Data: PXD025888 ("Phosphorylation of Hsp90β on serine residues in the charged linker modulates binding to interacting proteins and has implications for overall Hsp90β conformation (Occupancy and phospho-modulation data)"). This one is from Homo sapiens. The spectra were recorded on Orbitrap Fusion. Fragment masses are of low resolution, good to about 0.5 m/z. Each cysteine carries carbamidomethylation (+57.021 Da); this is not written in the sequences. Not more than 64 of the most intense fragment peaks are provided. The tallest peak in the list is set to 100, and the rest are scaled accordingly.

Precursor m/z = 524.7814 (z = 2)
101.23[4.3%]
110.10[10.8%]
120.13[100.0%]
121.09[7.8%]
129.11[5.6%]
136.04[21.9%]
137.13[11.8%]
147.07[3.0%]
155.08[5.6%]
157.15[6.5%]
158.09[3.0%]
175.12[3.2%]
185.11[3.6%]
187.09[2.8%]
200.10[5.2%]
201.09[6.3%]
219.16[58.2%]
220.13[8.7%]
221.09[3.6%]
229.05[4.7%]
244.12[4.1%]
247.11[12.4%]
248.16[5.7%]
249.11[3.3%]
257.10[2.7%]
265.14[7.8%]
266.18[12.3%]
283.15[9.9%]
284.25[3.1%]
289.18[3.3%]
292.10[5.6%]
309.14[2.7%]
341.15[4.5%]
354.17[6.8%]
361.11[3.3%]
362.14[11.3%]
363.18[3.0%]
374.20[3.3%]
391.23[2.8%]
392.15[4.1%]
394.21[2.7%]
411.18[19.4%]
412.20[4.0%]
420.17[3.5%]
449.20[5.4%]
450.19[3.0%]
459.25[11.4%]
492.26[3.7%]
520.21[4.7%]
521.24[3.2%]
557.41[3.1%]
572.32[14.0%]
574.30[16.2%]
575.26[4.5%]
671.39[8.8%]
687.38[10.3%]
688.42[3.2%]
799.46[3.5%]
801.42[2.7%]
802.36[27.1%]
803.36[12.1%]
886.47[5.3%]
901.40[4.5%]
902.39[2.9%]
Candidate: FVDLYGAQK[+8.0142]
Match confidence: very strong
Alternative assignments: none in contention
Mass error: +0.2 ppm; Matched intensity: 46%; Bonds covered: 8 of 8; Source protein: Trifunctional enzyme subunit alpha, mitochondrial (HADHA, P40939); Position in protein: 720-728; Species: Homo sapiens; Precursor neutral mass: 1047.548 Da
Interpreted peaks:
- a(2), 219.16
- y(7), 802.36
- imm Y, 136.04
- y(4), 411.18
- y(5), 574.30
- b(2), 247.11
- y(2)-NH3, 266.18
- y(7) isotope, 803.36
- b(3), 362.14
- y(6), 687.38
- y(2), 283.15
- y(2)-H2O, 265.14
- y(3), 354.17
- y(1), 155.08
- b(2)-H2O, 229.05
- y(8), 901.40
- y(5) isotope, 575.26
- y(4) isotope, 412.20
- y(6) isotope, 688.42
- b(3) isotope, 363.18
- y(8) isotope, 902.39
- y(4)-NH3, 394.21